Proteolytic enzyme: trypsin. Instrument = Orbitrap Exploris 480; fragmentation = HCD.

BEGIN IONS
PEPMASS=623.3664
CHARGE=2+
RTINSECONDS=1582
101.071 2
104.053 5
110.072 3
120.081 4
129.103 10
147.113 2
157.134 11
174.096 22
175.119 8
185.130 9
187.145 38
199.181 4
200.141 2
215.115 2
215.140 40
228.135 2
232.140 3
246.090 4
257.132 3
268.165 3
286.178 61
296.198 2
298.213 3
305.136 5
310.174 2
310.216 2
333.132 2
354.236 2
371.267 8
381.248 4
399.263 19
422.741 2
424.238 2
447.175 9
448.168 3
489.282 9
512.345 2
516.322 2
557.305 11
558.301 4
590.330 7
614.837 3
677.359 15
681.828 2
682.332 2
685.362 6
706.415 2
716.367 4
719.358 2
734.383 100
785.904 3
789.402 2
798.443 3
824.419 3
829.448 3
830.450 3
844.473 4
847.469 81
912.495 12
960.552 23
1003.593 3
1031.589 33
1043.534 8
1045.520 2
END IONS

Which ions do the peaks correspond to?
- y1 +R, 175.119
- y2 +G, 232.140
- y5 +GSI, 489.282
- y6 +T, 590.330
- y7 +S, 677.359
- y8 +G, 734.383
- y9 +L, 847.469
- y9 2+, 424.238
- y10 +I, 960.552
- y11 +A, 1031.589
- b2 +TL, 215.140
- b3 +A, 286.178
- b4 +I, 399.263
- b5 +L, 512.345
- y2-NH3, 215.115
- y8-H2O, 716.367
- b3-H2O, 268.165
- b4-H2O, 381.248
- a2, 187.145
- a4, 371.267
- int(LA-CO), 157.134
- int(LA), 185.130
- int(LAI), 298.213

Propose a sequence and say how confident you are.
  TLAILGSTGSIGR, 0.99

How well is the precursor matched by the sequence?
The calculated m/z comes out at 623.3617, for an error of +7.5 ppm.

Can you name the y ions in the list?
y1, y2, y5, y6, y7, y8, y9, y10 and y11.

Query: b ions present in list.
b2, b3, b4 and b5.

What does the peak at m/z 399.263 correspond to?
m/z 399.263 is labelled b4, which refers to the first 4 residues (TLAI), charge 1+.